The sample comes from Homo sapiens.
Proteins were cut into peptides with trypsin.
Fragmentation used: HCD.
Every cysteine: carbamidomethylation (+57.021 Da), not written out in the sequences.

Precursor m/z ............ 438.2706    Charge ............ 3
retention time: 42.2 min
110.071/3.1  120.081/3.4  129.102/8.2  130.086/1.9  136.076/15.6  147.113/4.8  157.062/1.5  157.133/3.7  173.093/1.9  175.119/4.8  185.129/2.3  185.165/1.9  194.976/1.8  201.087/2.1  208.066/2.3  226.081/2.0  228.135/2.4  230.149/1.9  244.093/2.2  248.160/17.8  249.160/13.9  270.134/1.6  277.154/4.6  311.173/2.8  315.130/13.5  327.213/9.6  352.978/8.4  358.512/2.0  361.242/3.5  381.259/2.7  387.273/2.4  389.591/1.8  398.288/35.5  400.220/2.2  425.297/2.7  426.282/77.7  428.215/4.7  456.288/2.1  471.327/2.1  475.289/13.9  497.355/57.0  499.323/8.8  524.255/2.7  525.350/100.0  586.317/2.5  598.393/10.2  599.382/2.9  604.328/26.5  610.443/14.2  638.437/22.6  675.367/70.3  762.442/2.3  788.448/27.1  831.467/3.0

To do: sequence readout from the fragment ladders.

Precursor at m/z 438.2706 and 3+, hence neutral mass 1311.790 Da.

Stepping through the y ions from the C-terminus, beginning from water plus a proton (19.018):
y1 147.113: +128.095 = K
y2 248.160: +101.047 = T
y3 361.242: +113.082 = L/I
y4 475.289: +114.047 = N
y5 604.328: +129.039 = perhaps E
y6 675.367: +71.039 = A
y7 788.448: +113.081 = L/I
MH+ minus the last y ion: 524.35 = a stretch of undetermined residues

b ladder (N-terminus first), start = proton (1.007):
b? 327.213: +326.206 = a stretch of undetermined residues
b? 426.282: +99.069 = V
b? 525.350: +99.068 = V
b? 638.437: +113.087 = L/I

Reading, N- to C-terminus: [326.206 Da]VVLA[129.039 Da]NLTK (unresolved stretches are given as masses). Read L as L or I.

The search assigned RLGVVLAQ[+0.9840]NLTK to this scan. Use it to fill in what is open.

326.206 Da is RLG, whose residues add up to 326.207.
129.039 Da is Q[+0.9840], whose residues add up to 129.043.
Total: 1311.787 Da calculated, 1311.790 Da from the precursor.

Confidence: 95%
Explained peaks: 147.11 -> y(1), 248.16 -> y(2), 361.24 -> y(3), 475.29 -> y(4), 604.33 -> y(5), 675.37 -> y(6), 788.45 -> y(7), 327.21 -> b(3), 426.28 -> b(4), 525.35 -> b(5), 638.44 -> b(6), 129.10 -> y(1)-H2O, 130.09 -> y(1)-NH3, 230.15 -> y(2)-H2O, 586.32 -> y(5)-H2O, 398.29 -> a(4), 497.36 -> a(5), 610.44 -> a(6), 157.13 -> int LA-CO, 173.09 -> int AQ[+0.9840]-CO, 185.13 -> int LA, 201.09 -> int AQ[+0.9840], 228.14 -> int NL, 244.09 -> int Q[+0.9840]N, 315.13 -> int AQ[+0.9840]N, 428.22 -> int LAQ[+0.9840]N